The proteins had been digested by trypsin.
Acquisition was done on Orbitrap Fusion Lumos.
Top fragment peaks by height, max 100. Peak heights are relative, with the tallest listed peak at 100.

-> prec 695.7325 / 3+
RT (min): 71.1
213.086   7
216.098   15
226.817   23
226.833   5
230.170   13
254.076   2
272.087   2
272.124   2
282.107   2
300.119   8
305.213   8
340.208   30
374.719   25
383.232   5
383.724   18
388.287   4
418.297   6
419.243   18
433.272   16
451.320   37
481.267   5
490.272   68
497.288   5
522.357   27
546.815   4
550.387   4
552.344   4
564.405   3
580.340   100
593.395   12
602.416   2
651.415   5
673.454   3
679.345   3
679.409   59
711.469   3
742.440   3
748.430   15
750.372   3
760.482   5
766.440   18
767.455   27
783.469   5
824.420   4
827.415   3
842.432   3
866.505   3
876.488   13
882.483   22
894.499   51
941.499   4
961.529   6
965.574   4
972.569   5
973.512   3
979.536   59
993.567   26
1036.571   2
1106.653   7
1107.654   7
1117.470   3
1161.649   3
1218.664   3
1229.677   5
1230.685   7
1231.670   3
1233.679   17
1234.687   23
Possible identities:
- [+304.2071]-GAFVSQVLPN[+0.9840]SSAAK[+304.2071] | 99%
Modifications: a TMTpro tag on the N-terminus, deamidation on N10 and a TMTpro tag on K15
Molecular formula: C81[13C]14H155N19[15N]4O28
Calculated monoisotopic mass: 2084.1763 Da
Matched intensity: 69%
Stretches of unproven order: G1-A2
Assigned peaks: 580.340 [b3]; 490.272 [y7(2+)]; 979.536 [y7]; 679.409 [b4]; 894.499 [b6]; 451.320 [y1]; 767.455 [y5]; 522.357 [y2]; 993.567 [b7]; 882.483 [y6]; 766.440 [b5]; 433.272 [b2]; 216.098 [internal-SQ]; 748.430 [b5-18]; 876.488 [b6-18]; 593.395 [y3]; 300.119 [internal-PN[+0.9840]S]; 305.213 [intact tag]; 1107.654 [b8 13C]; 213.086 [internal-PN[+0.9840]]; 1106.653 [b8]; 961.529 [y7-18]; 481.267 [y7-18(2+)]; 651.415 [a4]; 965.574 [a7]; 546.815 [y8(2+)]; 552.344 [a3]; 866.505 [a6]; 282.107 [internal-PN[+0.9840]S-18]